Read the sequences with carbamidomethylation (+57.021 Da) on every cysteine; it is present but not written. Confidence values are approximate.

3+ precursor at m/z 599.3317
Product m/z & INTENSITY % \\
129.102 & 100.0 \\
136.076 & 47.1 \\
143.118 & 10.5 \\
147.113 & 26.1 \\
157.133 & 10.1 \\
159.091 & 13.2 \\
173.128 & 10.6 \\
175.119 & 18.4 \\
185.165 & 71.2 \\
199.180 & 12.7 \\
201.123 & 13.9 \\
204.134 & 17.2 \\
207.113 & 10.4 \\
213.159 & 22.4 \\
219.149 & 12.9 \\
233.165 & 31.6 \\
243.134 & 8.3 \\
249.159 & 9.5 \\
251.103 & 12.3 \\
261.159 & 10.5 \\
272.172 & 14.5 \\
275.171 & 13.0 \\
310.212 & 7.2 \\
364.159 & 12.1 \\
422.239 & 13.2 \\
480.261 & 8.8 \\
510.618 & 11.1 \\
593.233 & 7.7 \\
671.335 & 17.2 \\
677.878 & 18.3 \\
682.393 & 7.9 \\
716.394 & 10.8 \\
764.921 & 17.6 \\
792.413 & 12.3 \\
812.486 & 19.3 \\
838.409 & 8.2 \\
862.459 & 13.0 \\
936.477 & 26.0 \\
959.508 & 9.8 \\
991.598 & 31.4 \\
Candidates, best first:
  IVNDPEHPVIFLFAGK (very high, 99%)
Mods: none; Formula: C86H130N20O22; Backbone bonds with an ion: 8 of 15; Measured neutral mass: 1794.973 Da
Peak labels: {"y1": 147.113, "y2": 204.134, "y3": 275.171, "y4": 422.239, "y6": 682.393, "y9": 991.598, "y12^2": 677.878, "y14^2": 792.413, "b2": 213.159, "y1-H2O": 129.102, "a2": 185.165, "internal-PVI": 310.212, "internal-PEH": 364.159}

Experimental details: Proteolytic enzyme: trypsin. Instrument for these spectra: Q Exactive HF.